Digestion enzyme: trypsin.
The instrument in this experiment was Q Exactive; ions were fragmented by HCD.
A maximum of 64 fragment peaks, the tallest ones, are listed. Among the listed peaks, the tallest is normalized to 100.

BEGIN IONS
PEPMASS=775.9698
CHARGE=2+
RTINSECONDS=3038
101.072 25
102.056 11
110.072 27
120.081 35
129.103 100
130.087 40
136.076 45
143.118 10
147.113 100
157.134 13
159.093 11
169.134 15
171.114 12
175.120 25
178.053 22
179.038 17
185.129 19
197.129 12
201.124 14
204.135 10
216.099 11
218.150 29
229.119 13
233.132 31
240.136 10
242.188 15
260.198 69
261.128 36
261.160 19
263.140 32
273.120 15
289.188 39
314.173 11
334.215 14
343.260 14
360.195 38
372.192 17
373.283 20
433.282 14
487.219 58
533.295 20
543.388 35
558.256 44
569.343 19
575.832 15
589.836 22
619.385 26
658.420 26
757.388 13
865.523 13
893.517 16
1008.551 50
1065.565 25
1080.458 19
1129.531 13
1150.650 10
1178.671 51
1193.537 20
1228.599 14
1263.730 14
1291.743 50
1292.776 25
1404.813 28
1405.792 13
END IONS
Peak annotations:
101.072 → Q immonium
102.056 → E immonium
129.103 → y1-H2O
130.087 → y1-NH3
147.113 → y1
157.134 → a2
185.129 → b2
242.188 → y2-H2O
260.198 → y2
314.173 → b3
373.283 → y3
533.295 → b10^2
543.388 → y5
569.343 → b5
589.836 → b11^2
619.385 → y11^2
658.420 → y6
893.517 → b8
1008.551 → b9
1065.565 → b10
1178.671 → b11
1291.743 → b12
1404.813 → b13
Sequences that fit:
* IAEVRPQVN[+0.9840]GIILK (99%)
Formula: C70H123N19O20
Error: +3.8 ppm
Intensity explained: 48%
Neutral mass: 1549.925 Da
Order not shown by the fragments: I1-A2, V4-R5, P6-V8